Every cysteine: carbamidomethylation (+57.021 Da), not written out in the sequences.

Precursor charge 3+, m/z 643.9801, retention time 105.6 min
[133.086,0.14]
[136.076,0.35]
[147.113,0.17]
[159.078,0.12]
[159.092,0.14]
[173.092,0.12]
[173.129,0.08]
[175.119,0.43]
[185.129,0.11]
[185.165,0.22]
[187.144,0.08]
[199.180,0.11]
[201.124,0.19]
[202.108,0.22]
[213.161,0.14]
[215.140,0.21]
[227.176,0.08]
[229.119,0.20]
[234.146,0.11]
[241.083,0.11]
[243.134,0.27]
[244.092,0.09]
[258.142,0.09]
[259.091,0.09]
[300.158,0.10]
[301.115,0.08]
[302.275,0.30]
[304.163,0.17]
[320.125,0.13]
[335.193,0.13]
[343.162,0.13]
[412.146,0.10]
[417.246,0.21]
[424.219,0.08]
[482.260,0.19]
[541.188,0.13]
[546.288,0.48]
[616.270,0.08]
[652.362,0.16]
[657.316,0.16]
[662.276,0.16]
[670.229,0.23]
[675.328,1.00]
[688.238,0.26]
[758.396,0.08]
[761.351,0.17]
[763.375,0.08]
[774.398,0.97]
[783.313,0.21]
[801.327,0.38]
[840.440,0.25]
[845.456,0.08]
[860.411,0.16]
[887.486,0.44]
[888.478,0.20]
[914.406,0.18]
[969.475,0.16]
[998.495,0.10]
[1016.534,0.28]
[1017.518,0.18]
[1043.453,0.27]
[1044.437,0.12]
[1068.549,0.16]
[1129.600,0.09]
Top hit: EGDQEEILEIVEELER 0.99
Modifications: none
Share of listed intensity explained: 62%
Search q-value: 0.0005
Source protein: PAP fibrillin (Esi_0133_0022, D7FJD3)
Residues: 102-117
Protein's organism: Ectocarpus siliculosus
Labelled peaks: 159.078 is a2+; 175.119 is y1+; 185.165 is internal-IV-CO; 199.180 is internal-IL-CO; 201.124 is internal-VE-CO; 213.161 is internal-IV; 215.140 is internal-EI-CO; 227.176 is internal-IL; 229.119 is internal-VE; 241.083 is internal-EE-H2O; 243.134 is internal-EI; 244.092 is internal-DQ; 259.091 is internal-EE; 301.115 is internal-GDQ; 304.163 is y2+; 412.146 is b4-H2O+; 417.246 is y3+; 541.188 is b5-H2O+; 546.288 is y4+; 657.316 is y5-H2O+; 670.229 is b6-H2O+; 675.328 is y5+; 688.238 is b6+; 774.398 is y6+; 783.313 is b7-H2O+; 801.327 is b7+; 887.486 is y7+; 914.406 is b8+; 1016.534 is y8+; 1043.453 is b9+; 1129.600 is y9+

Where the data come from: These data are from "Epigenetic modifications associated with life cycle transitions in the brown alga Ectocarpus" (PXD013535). Material from Ectocarpus siliculosus was analysed. Protease used: trypsin. Run on Q Exactive HF-X, fragmented with HCD.